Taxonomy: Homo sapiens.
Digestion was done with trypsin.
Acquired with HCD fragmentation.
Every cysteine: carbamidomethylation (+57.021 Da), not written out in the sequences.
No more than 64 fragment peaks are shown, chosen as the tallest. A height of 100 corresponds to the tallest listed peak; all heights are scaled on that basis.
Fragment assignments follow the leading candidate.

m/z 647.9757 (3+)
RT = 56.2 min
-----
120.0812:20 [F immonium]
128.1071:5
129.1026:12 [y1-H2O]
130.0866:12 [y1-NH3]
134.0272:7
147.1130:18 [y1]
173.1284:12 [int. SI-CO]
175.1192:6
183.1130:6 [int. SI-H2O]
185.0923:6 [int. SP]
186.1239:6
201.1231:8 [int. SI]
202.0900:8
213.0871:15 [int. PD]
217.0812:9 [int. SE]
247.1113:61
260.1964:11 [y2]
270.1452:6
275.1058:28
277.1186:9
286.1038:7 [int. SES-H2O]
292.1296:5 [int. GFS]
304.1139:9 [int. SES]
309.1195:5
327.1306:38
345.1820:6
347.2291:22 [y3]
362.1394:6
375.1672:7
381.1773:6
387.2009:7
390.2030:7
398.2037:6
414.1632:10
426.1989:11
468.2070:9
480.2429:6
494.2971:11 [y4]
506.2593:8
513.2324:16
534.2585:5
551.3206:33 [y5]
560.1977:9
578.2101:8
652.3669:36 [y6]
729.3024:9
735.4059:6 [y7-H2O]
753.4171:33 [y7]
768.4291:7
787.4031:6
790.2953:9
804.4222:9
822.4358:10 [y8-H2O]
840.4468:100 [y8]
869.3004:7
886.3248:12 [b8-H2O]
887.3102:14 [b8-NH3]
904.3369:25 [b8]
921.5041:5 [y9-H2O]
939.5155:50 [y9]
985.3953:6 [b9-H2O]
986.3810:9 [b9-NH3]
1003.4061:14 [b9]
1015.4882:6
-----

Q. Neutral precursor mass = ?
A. The neutral mass is 1940.905 Da, from (m/z − 1.00728) × 3.

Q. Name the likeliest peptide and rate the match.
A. LCSESPDN(deam)VVSTTGFSIK
Conf.: 0.95

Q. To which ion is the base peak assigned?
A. The ion y8 accounts for m/z 840.4468: the last 8 residues (STTGFSIK), charge 1+.